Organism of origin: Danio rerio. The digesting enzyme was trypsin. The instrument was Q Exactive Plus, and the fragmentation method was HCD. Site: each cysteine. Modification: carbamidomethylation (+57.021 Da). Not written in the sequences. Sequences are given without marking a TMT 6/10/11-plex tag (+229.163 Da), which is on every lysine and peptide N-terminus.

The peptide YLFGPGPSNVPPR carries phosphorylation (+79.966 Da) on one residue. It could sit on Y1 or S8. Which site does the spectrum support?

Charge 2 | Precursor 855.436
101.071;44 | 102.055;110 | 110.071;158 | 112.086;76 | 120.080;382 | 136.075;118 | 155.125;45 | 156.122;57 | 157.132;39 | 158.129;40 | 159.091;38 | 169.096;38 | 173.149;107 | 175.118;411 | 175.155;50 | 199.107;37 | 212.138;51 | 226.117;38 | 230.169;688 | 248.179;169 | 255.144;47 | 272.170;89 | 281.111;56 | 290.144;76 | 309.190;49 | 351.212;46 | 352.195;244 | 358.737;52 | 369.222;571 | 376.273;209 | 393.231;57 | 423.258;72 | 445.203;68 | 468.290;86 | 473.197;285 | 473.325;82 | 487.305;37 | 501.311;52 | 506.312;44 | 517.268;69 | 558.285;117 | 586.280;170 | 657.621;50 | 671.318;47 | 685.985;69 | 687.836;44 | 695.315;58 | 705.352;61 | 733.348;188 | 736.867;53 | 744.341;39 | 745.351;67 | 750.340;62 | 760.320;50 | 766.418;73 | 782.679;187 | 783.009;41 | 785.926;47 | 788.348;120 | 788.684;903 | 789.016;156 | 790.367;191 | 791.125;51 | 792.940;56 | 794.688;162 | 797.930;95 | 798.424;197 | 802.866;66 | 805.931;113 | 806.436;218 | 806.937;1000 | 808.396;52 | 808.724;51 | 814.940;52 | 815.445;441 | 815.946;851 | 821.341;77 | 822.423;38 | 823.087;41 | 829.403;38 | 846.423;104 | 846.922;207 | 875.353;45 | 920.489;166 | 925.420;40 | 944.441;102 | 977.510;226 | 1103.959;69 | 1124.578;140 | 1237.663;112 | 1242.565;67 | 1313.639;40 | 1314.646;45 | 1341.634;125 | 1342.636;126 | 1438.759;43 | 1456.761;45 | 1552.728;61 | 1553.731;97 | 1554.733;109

On the basis of b1 at 473.197, b4 at 790.367 and y10 at 977.510, the site that fits is Y1, not S8. It sits on Y1: Y(ph)LFGPGPSNVPPR.

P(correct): 0.99
Assigned peaks: 112.086 = imm(R-NH3) | 120.080 = imm(F) | 136.075 = imm(Y) | 175.118 = y1 | 230.169 = tag ion | 255.144 = y2-NH3 | 272.170 = y2 | 351.212 = y3-H2O | 352.195 = y3-NH3 | 369.222 = y3 | 445.203 = a1 | 468.290 = y4 | 473.197 = b1 | 558.285 = a2 | 586.280 = b2 | 705.352 = a3 | 733.348 = b3 | 766.418 = y7 | 790.367 = b4 | 806.436 = precursor-H3PO4++ | 846.423 = precursor-H2O++ | 846.922 = precursor-NH3++ | 920.489 = y9 | 944.441 = b6 | 977.510 = y10 | 1124.578 = y11 | 1237.663 = y12 | 1242.565 = b9 | 1313.639 = a10 | 1314.646 = a10 isotope | 1341.634 = b10 | 1342.636 = b10 isotope